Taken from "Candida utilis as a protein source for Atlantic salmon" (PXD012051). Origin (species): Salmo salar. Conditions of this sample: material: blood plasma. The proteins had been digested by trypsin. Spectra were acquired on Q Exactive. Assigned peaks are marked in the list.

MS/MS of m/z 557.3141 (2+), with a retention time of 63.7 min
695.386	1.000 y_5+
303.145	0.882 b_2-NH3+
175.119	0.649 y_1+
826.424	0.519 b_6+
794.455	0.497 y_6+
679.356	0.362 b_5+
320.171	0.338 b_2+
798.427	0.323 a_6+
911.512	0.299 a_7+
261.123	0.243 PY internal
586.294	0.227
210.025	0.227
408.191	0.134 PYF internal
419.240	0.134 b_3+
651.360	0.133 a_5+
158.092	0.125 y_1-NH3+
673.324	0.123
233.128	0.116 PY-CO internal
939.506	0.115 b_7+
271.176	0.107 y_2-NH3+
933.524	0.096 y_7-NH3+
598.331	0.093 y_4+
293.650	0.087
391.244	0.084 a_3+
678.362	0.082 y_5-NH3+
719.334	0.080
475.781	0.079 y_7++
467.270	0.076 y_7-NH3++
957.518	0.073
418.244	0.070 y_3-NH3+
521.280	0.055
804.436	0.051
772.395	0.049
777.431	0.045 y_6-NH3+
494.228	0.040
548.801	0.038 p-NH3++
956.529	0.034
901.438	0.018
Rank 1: YRVPYFIR
Estimated probability: 99%
Calculated monoisotopic mass: 1112.6131 Da
Matched intensity: 86%
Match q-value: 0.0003
Protein: Alpha-2-macroglobulin (LOC106612537, A0ABM3FAY5)
Location: 446-453